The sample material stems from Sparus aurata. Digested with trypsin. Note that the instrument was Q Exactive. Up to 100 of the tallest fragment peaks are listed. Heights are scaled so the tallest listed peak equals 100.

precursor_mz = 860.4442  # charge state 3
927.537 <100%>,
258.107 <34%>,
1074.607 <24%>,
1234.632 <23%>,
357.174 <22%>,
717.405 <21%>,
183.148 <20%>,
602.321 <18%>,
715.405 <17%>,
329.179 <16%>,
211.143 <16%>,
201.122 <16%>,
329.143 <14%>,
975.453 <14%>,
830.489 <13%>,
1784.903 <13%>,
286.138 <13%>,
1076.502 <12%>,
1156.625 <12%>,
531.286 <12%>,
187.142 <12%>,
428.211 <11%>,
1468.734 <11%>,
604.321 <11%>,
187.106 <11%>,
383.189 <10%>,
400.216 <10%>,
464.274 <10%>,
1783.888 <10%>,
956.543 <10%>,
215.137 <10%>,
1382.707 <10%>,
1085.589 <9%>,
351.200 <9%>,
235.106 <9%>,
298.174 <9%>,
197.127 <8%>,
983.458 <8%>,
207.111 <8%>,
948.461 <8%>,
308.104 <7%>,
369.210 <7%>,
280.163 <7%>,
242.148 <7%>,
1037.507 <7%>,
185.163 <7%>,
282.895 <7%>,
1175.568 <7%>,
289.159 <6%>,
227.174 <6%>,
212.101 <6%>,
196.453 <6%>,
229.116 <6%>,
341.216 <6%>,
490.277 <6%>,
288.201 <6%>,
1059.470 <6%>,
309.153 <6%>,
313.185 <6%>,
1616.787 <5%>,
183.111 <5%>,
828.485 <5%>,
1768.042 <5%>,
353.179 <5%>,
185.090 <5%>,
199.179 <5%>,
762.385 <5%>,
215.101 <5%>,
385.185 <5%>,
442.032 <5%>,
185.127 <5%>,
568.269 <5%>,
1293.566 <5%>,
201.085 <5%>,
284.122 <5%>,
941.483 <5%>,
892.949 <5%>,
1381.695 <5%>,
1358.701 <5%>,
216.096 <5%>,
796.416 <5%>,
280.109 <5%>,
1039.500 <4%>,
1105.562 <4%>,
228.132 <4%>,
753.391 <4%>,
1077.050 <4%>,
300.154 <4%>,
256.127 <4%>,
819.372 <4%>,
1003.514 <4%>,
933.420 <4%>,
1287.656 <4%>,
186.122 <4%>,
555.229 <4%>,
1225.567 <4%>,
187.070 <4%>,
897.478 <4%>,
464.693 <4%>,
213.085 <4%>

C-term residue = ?
R, arginine.

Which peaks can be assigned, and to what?
256.13,internal SAP
258.11,b3+
280.16,internal PLS-H2O
286.14,internal ADV
288.20,y2+
298.17,internal PLS
329.18,a4+
341.22,internal LLN
357.17,b4+
369.21,internal APLS
383.19,internal DVAP
400.22,a5+
428.21,b5+
464.27,y8++
490.28,y4+
604.32,y5+
717.41,y6+
796.42,b9+
830.49,y7+
927.54,y8+
1074.61,y9+
1234.63,y10+
1381.70,y11+
1468.73,y12+
1783.89,y15+
1784.90,y15+ isotope

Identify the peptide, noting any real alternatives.
* AADVAPLSAPAFSFC(cam)FPLLNAMLR | 99%

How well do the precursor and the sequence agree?
Calculated m/z: 860.4432; error: +1.2 ppm.

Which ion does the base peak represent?
That peak, m/z 927.537, is y8+: the last 8 residues (PLLNAMLR), charge 1+.